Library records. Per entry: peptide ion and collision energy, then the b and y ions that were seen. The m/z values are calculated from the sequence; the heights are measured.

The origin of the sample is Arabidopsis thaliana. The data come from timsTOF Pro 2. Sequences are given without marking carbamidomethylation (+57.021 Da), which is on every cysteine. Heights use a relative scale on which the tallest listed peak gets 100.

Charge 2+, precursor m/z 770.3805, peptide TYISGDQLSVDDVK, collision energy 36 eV
```
x=265.118 y=76 b2
x=361.208 y=63 y3
x=378.202 y=57 b3
x=465.234 y=90 b4
x=476.235 y=53 y4
x=575.304 y=66 y5
x=662.336 y=41 y6
x=775.420 y=34 y7
x=878.425 y=35 b8
x=903.478 y=53 y8
x=1075.527 y=49 y10
x=1162.559 y=61 y11
x=1275.643 y=100 y12
```

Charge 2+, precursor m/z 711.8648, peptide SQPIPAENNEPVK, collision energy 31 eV
```
x=313.151 y=55 b3
x=426.235 y=100 b4
x=472.277 y=71 y4
x=700.362 y=56 y6
x=829.405 y=16 y7
x=900.442 y=52 y8
x=997.495 y=92 y9
x=1207.632 y=34 y11
```

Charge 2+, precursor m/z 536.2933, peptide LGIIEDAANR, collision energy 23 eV
```
x=284.197 y=13 b3
x=360.199 y=67 y3
x=397.281 y=51 b4
x=431.236 y=55 y4
x=526.324 y=30 b5
x=546.263 y=39 y5
x=641.350 y=41 b6
x=675.306 y=36 y6
x=712.388 y=50 b7
x=788.390 y=100 y7
x=901.474 y=32 y8
x=958.495 y=27 y9
```

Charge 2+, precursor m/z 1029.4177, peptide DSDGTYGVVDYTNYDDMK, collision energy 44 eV
```
x=476.162 y=56 b5
x=508.207 y=45 y4
x=639.226 y=55 b6
x=671.271 y=77 y5
x=696.247 y=61 b7
x=785.313 y=32 y6
x=795.316 y=82 b8
x=886.361 y=63 y7
x=894.384 y=89 b9
x=1049.424 y=80 y8
x=1164.451 y=83 y9
x=1172.474 y=53 b11
x=1263.520 y=37 y10
x=1419.610 y=51 y12
x=1582.673 y=100 y13
```

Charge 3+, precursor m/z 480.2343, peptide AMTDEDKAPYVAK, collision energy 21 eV
```
x=480.282 y=68 y4
x=548.202 y=43 b5
x=568.285 y=100 y10(2+)
x=577.334 y=73 y5
x=618.809 y=70 y11(2+)
x=648.372 y=59 y6
x=684.329 y=77 y12(2+)
x=791.324 y=40 b7
x=891.493 y=58 y8
x=1020.536 y=48 y9
```

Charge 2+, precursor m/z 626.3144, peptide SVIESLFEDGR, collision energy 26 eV
```
x=300.192 y=58 b3
x=476.210 y=60 y4
x=623.278 y=100 y5
x=736.362 y=38 y6
x=776.419 y=25 b7
x=823.394 y=86 y7
x=952.437 y=50 y8
x=1065.521 y=31 y9
```

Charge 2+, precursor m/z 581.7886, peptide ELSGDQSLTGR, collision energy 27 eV
```
x=446.272 y=8 y4
x=661.363 y=61 y6
x=776.390 y=40 y7
x=830.389 y=100 b8
x=833.411 y=55 y8
x=920.443 y=59 y9
```

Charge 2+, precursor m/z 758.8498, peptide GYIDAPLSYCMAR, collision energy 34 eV
```
x=449.203 y=88 b4
x=700.291 y=100 y5
x=787.323 y=44 y6
x=997.459 y=97 y8
x=1068.496 y=100 y9
x=1183.523 y=36 y10
```

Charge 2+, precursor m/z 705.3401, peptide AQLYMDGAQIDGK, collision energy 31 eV
```
x=476.250 y=64 b4
x=560.304 y=44 y5
x=607.291 y=33 b5
x=803.389 y=100 y8
x=934.430 y=49 y9
x=1097.493 y=35 y10
x=1210.577 y=30 y11
```

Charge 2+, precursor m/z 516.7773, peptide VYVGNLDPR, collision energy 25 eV
```
x=263.139 y=67 b2
x=272.172 y=81 y2
x=387.199 y=46 y3
x=500.283 y=66 y4
x=614.326 y=22 y5
x=646.356 y=53 b6
x=671.347 y=100 y6
x=761.383 y=21 b7
x=770.416 y=65 y7
x=933.479 y=32 y8
```

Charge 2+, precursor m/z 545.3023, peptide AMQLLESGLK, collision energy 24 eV
```
x=317.218 y=15 y3
x=331.143 y=31 b3
x=404.250 y=29 y4
x=444.228 y=7 b4
x=533.293 y=39 y5
x=557.312 y=23 b5
x=646.377 y=80 y6
x=686.354 y=59 b6
x=759.461 y=83 y7
x=773.386 y=39 b7
x=830.408 y=45 b8
x=887.520 y=100 y8
x=1018.560 y=20 y9
```

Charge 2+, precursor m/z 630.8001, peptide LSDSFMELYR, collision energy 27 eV
```
x=451.266 y=55 y3
x=550.251 y=55 b5
x=580.309 y=57 y4
x=711.349 y=100 y5
x=858.418 y=35 y6
x=945.450 y=49 y7
x=1060.477 y=49 y8
x=1147.509 y=67 y9
```